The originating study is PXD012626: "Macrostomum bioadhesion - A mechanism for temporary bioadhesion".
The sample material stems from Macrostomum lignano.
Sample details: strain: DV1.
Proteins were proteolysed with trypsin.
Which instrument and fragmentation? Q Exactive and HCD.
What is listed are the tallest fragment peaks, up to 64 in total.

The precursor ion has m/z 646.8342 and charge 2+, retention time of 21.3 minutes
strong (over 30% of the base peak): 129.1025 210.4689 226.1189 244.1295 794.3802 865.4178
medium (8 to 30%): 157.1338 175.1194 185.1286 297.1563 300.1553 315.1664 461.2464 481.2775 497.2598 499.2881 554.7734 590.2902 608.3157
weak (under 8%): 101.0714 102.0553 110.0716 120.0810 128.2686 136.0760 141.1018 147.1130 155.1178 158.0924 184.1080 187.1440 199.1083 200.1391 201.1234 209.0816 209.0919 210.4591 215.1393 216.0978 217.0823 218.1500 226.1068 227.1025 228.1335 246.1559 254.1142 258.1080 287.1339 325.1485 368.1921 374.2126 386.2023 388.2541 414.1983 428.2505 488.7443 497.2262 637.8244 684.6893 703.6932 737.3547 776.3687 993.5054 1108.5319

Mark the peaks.
175.1194 [y1 +R], 246.1559 [y2 +A], 374.2126 [y3 +Q], 461.2464 [y4 +S], 608.3157 [y5 +F], 737.3547 [y6 +E], 794.3802 [y7 +G], 865.4178 [y8 +A], 993.5054 [y9 +K], 497.2598 [y9^2], 1108.5319 [y10 +D], 554.7734 [y10^2], 590.2902 [y11^2 +A], 185.1286 [b2 +LA], 300.1553 [b3 +D], 428.2505 [b4 +K], 499.2881 [b5 +A], 158.0924 [y1-NH3], 776.3687 [y7-H2O], 488.7443 [y9-NH3^2], 481.2775 [b5-H2O], 157.1338 [a2], 637.8244 [precursor-H2O^2], 200.1391 [internal KA], 216.0978 [internal SQ], 244.1295 [internal DK], 258.1080 [internal AGE], 287.1339 [internal SQA], 315.1664 [internal ADK], 386.2023 [internal ADKA], 101.0714 [immonium Q], 102.0553 [immonium E], 120.0810 [immonium F]

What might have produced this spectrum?
LADKAGEFSQAR - confident